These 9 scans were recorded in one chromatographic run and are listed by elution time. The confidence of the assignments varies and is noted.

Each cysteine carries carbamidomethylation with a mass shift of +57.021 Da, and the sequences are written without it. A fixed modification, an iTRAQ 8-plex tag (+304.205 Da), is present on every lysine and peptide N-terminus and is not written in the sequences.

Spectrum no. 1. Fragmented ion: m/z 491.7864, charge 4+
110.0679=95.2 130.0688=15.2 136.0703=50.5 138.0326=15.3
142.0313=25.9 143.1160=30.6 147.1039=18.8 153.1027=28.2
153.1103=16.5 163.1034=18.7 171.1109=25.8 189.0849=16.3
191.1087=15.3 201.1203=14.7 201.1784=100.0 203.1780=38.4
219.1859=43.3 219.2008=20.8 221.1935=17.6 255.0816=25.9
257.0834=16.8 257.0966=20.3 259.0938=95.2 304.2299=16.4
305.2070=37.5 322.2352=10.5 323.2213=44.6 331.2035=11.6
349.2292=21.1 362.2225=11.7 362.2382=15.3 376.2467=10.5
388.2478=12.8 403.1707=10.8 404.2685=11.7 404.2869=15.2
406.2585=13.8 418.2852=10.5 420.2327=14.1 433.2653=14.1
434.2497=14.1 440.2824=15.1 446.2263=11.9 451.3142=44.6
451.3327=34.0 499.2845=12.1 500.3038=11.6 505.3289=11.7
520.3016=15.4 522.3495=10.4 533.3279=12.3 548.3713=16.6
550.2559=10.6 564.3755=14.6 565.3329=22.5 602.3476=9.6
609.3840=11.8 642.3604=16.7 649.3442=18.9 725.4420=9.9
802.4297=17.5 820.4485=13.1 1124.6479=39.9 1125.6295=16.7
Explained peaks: 451.3142 is y1; 548.3713 is y2; 520.3016 is b2; 649.3442 is b3
Putative peptide: SQEIQIAPNMPK (good, 90%)
PTMs: only the fixed ones; Precursor mass error: +7.3 ppm; Backbone bonds with an ion: 4 of 11; Measured neutral mass: 1963.116 Da; Order taken from the database: S1-Q2, I4-M10

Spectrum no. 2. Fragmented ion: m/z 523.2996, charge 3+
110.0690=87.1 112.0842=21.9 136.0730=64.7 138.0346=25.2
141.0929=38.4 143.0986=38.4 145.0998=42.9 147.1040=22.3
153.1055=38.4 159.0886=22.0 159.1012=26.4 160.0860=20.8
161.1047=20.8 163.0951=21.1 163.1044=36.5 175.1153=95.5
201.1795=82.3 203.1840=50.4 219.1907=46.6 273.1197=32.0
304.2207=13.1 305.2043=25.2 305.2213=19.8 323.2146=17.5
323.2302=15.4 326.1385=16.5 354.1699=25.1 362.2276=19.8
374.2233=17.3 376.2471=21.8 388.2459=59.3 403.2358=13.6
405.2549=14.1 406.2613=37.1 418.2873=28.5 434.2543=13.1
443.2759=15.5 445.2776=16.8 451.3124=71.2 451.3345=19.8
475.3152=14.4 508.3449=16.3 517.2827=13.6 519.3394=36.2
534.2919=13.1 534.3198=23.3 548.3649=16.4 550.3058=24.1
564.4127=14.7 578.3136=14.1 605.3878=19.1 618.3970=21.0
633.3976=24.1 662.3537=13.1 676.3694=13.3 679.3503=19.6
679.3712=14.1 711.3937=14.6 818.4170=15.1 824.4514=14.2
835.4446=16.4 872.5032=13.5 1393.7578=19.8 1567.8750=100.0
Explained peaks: 403.2358 is y3; 550.3058 is y4; 679.3503 is y5; 835.4446 is y6; 406.2613 is b1; 519.3394 is b2; 445.2776 is b5²⁺; 1393.7578 is b9; 273.1197 is y2-NH3; 818.4170 is y6-NH3; 872.5032 is b5-NH3; 517.2827 is parent-H2O³⁺; 1567.8750 is parent
Putative peptide: TLVDREFLDR (good, 90%)
PTMs: only the fixed ones; Precursor mass error: +6.2 ppm; Backbone bonds with an ion: 7 of 9; Measured neutral mass: 1566.877 Da; Order taken from the database: V3-D4, L8-D9

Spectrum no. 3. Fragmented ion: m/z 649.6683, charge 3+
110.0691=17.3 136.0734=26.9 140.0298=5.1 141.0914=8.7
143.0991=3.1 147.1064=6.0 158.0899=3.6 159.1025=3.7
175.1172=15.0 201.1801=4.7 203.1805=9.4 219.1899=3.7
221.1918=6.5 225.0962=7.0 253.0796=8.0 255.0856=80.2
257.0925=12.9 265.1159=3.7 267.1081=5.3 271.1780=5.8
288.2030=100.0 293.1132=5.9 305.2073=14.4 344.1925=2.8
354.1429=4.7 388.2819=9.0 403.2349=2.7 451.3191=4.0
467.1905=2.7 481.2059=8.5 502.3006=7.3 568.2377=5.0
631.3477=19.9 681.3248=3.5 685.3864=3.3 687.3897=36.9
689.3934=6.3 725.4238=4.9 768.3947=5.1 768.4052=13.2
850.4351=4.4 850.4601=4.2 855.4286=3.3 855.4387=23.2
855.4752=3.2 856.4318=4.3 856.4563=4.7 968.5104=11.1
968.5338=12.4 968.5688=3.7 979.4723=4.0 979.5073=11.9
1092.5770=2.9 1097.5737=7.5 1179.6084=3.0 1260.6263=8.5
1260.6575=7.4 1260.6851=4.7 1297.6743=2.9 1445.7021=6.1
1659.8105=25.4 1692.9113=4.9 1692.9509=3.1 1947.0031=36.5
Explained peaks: 175.1172 is y1; 288.2030 is y2; 403.2349 is y3; 687.3897 is y6; 344.1925 is y6²⁺; 681.3248 is b3; 1260.6263 is b7; 1659.8105 is b11; 158.0899 is y1-NH3; 271.1780 is y2-NH3; 1092.5770 is y9-H2O; 1947.0031 is parent; 136.0734 is imm Y
Putative peptide: CESRFYIGNLDLR (good, 85%)
PTMs: only the fixed ones; Precursor mass error: -8.0 ppm; Backbone bonds with an ion: 5 of 12; Measured neutral mass: 1945.983 Da; Order taken from the database: C1-S3, R4-I7, G8-L10

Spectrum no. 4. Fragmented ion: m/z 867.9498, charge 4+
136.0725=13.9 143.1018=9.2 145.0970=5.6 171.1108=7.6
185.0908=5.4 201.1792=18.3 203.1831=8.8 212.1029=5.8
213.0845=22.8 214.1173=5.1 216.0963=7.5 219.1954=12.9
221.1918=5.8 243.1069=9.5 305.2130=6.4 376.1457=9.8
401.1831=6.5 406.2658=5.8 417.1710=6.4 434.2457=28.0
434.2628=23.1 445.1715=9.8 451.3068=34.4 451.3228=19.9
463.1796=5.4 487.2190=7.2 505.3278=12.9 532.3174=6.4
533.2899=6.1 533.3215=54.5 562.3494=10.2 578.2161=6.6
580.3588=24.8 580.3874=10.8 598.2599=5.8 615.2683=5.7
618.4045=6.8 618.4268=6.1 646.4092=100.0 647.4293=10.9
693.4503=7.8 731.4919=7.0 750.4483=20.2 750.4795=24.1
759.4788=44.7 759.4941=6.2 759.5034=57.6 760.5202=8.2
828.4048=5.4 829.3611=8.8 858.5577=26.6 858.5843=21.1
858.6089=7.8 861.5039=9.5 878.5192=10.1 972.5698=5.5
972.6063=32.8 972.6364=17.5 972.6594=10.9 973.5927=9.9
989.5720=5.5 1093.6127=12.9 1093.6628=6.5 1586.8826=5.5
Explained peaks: 451.3228 is y1; 580.3588 is y2; 693.4503 is y3; 750.4795 is y4; 878.5192 is y5; 1093.6127 is y7; 434.2628 is b1; 533.3215 is b2; 646.4092 is b3; 759.4941 is b4; 858.5577 is b5; 972.6063 is b6; 1586.8826 is b12; 562.3494 is y2-H2O; 861.5039 is y5-NH3; 989.5720 is y6-NH3; 406.2658 is a1; 505.3278 is a2; 618.4045 is a3; 212.1029 is internal NP; 214.1173 is internal VN; 216.0963 is internal SQ; 417.1710 is internal SSNQ; 487.2190 is internal PTSSN; 305.2130 is intact tag
Putative peptide: EVLIVNPTSSNQVDPDYSLSQQGLEK (firm, 99%)
PTMs: only the fixed ones; Precursor mass error: -15.7 ppm; Backbone bonds with an ion: 13 of 25; Measured neutral mass: 3467.770 Da; Order taken from the database: P7-Q12, V13-L19, S20-Q21

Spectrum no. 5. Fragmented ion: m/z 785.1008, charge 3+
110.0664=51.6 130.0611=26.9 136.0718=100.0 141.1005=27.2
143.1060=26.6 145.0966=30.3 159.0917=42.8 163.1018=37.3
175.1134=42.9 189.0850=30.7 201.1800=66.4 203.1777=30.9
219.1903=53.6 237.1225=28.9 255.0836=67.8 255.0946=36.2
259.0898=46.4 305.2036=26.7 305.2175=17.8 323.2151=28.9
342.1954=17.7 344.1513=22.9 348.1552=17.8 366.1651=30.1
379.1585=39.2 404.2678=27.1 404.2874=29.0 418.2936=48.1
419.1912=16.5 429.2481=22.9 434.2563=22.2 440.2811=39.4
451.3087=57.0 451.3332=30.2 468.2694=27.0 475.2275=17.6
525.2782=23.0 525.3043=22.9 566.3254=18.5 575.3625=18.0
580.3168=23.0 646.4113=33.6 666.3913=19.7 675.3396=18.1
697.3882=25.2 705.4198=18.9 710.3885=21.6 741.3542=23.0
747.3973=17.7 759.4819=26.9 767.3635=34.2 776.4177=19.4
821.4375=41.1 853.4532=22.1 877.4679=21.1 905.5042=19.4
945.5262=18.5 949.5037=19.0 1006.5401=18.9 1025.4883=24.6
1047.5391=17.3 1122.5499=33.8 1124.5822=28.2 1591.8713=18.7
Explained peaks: 697.3882 is y3; 418.2936 is b1; 646.4113 is b3; 759.4819 is b4
Putative peptide: ILDLLNPTHVHVMDK (tentative, 50%); VNLSSIRCPKM(ox)GNPR (speculative, 5%)
The fragments do not clearly separate these candidates.
Measured neutral mass: 2352.281 Da

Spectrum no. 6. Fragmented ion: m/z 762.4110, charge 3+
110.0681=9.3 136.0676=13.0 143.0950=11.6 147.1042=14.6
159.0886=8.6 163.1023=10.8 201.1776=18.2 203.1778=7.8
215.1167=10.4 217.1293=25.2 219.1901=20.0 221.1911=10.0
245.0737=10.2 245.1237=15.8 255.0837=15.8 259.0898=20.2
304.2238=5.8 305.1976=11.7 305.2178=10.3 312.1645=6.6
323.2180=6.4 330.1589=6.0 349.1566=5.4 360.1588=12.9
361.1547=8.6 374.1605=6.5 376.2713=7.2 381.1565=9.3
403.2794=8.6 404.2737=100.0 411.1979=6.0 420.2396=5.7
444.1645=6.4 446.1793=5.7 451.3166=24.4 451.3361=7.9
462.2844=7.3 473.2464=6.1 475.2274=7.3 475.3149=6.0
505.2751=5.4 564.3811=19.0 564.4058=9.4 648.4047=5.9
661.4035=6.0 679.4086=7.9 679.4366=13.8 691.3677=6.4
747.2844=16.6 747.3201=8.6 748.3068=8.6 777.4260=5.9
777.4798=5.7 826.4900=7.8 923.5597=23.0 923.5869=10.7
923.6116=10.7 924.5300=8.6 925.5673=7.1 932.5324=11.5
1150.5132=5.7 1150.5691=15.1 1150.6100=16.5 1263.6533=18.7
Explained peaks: 451.3166 is y1; 564.4058 is y2; 679.4366 is y3; 826.4900 is y4; 923.5597 is y5; 462.2844 is y5²⁺; 648.4047 is b3; 1150.5691 is b7; 1263.6533 is b8; 360.1588 is internal PFD; 473.2464 is internal PFDL; 747.2844 is internal PFEEED; 305.2178 is intact tag
Putative peptide: VPFEEEDLVPFDLK (firm, 99%)
PTMs: only the fixed ones; Precursor mass error: -14.9 ppm; Backbone bonds with an ion: 8 of 13; Measured neutral mass: 2284.211 Da; Order taken from the database: V1-F3, E4-D7

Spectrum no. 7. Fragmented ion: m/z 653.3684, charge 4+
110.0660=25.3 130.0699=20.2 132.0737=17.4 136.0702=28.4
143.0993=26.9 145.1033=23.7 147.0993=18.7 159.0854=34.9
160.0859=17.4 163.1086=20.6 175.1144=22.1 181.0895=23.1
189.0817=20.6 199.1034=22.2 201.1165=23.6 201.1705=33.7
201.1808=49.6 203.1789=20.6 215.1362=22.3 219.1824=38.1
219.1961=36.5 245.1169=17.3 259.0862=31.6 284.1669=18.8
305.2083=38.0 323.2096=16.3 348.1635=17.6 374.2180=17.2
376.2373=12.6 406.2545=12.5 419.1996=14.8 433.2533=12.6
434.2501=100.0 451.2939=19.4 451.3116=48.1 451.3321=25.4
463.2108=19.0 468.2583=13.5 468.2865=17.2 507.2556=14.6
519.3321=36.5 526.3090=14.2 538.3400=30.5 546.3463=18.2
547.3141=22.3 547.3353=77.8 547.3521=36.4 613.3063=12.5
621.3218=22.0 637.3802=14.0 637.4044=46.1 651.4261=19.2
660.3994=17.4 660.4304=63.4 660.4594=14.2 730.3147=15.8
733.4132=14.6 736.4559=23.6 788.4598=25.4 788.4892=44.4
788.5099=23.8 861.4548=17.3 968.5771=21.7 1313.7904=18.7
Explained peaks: 451.3116 is y1; 637.4044 is y2; 736.4559 is y3; 434.2501 is b1; 547.3353 is b2; 660.4304 is b3; 788.4892 is b4; 968.5771 is b6-H2O; 406.2545 is a1; 519.3321 is a2; 305.2083 is intact tag
Putative peptide: EIIQPTIVDPVSFMVWK (good, 90%)
PTMs: only the fixed ones; Precursor mass error: -11.8 ppm; Backbone bonds with an ion: 7 of 16; Measured neutral mass: 2609.444 Da; Order taken from the database: P5-M14

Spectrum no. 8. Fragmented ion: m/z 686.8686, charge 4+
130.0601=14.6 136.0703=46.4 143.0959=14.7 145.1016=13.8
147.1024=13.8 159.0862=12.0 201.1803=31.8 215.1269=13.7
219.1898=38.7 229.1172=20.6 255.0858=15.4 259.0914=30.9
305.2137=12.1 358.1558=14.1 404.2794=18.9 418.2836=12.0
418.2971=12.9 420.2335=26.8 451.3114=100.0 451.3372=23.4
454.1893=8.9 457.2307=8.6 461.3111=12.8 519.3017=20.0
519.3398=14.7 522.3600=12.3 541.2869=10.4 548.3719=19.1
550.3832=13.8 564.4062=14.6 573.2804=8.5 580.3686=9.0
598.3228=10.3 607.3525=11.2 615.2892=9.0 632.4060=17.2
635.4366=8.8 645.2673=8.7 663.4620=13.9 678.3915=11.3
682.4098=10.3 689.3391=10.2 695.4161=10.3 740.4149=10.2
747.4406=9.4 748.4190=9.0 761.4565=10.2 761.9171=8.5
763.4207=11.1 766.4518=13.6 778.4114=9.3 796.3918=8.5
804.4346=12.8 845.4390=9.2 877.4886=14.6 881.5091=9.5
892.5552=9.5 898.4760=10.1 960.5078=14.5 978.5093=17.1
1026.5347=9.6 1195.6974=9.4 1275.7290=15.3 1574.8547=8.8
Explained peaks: 451.3114 is y1; 550.3832 is y2; 663.4620 is y3; 892.5552 is y5; 420.2335 is b1; 519.3017 is b2; 804.4346 is b5; 978.5093 is b7; 761.4565 is y4-NH3; 960.5078 is b7-H2O
Putative peptide: DVLDGSSVGFVETLENDLVK (good, 90%)
PTMs: only the fixed ones; Precursor mass error: -10.5 ppm; Backbone bonds with an ion: 8 of 19; Measured neutral mass: 2743.445 Da; Order taken from the database: L3-G5, V8-E15, N16-D17

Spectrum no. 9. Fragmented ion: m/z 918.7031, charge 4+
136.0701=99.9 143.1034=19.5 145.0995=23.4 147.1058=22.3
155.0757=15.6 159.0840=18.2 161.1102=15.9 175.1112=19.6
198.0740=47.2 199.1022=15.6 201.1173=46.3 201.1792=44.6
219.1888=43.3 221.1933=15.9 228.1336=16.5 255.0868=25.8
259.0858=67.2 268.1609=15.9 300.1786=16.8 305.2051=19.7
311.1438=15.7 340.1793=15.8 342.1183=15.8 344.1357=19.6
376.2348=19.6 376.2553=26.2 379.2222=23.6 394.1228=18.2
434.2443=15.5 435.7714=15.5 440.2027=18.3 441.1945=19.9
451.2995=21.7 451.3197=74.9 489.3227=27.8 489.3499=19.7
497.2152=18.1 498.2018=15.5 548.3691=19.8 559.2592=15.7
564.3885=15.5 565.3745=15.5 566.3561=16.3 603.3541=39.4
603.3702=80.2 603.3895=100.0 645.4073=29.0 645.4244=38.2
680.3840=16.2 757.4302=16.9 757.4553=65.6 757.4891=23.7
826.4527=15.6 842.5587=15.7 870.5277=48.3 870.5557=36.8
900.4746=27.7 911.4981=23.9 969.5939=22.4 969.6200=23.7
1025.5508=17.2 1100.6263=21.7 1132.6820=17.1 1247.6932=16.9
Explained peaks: 451.3197 is y1; 680.3840 is y3; 900.4746 is y5; 376.2553 is b1; 603.3702 is b3; 757.4553 is b5; 870.5277 is b6; 969.5939 is b7; 1132.6820 is b8; 1247.6932 is b9; 394.1228 is internal DDY
Putative peptide: ALNPGLVYDLDIDDYVAFLCSIGYDNK (good, 90%)
PTMs: only the fixed ones; Precursor mass error: -23.3 ppm; Backbone bonds with an ion: 10 of 26; Measured neutral mass: 3670.783 Da; Order taken from the database: L2-N3, P4-G5, L10-I22, G23-Y24, D25-N26

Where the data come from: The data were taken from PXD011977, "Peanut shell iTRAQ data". The biological material was derived from Arachis hypogaea. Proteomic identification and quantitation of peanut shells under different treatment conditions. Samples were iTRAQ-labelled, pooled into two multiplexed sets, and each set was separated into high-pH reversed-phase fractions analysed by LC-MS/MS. The sample: run type: fraction series; material: shell; extract: high-pH reversed-phase peptide fraction; itraq channels: mixed treatment conditions. Digested with trypsin. Spectra were acquired on TripleTOF 5600.